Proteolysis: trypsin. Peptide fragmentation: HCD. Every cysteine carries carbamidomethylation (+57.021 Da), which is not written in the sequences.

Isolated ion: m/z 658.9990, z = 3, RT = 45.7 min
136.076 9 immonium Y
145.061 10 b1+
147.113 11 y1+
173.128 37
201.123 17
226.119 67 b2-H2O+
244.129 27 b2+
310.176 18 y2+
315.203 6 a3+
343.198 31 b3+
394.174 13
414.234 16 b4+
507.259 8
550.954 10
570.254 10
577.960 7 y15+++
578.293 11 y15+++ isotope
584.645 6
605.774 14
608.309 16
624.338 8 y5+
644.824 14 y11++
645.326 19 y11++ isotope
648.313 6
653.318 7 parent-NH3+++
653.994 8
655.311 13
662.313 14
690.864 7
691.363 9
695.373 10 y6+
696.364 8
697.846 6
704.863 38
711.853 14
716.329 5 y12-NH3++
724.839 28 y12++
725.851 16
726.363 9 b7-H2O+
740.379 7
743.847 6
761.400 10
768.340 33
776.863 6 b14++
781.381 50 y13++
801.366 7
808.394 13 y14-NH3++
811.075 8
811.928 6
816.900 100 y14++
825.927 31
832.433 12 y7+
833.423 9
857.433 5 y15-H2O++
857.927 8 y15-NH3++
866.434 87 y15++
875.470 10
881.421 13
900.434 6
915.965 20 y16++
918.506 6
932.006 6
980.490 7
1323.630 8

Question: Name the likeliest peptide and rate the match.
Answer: (+43.01)-TVVALCGQRDHASNIYK
Conf.: confident, 99%